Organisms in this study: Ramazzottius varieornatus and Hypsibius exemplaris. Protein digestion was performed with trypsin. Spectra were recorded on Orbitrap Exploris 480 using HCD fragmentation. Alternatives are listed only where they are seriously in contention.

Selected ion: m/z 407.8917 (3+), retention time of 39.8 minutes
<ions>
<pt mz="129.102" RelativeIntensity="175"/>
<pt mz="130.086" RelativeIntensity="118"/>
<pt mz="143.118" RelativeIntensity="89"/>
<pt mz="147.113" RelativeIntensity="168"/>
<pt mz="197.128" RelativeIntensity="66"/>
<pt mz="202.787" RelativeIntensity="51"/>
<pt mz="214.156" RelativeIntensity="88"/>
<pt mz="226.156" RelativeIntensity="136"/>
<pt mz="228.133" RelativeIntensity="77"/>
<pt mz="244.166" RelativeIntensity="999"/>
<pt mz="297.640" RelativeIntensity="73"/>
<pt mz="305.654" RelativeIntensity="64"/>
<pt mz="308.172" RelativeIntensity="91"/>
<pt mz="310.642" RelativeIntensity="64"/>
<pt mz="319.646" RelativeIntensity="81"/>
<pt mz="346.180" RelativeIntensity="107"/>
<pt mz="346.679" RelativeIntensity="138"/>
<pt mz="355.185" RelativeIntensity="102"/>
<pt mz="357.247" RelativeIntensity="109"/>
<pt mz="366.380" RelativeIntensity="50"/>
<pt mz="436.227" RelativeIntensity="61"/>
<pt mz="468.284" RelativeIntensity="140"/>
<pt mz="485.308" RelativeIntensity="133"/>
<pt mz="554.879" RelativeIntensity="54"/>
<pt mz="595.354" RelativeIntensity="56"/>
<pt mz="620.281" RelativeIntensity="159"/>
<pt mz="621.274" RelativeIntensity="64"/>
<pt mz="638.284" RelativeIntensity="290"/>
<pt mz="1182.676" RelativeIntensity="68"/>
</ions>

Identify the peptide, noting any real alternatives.
GIHQDSVQIPK
Probability: 0.99

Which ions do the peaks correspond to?
147.113 y1, 244.166 y2, 357.247 y3, 485.308 y4, 308.172 b3, 436.227 b4, 638.284 b6, 319.646 b6 2+, 129.102 y1-H2O, 130.086 y1-NH3, 226.156 y2-H2O, 468.284 y4-NH3, 620.281 b6-H2O, 621.274 b6-NH3, 310.642 b6-H2O 2+, 143.118 a2, 228.133 VQ internal

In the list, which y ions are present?
y1, y2, y3 and y4.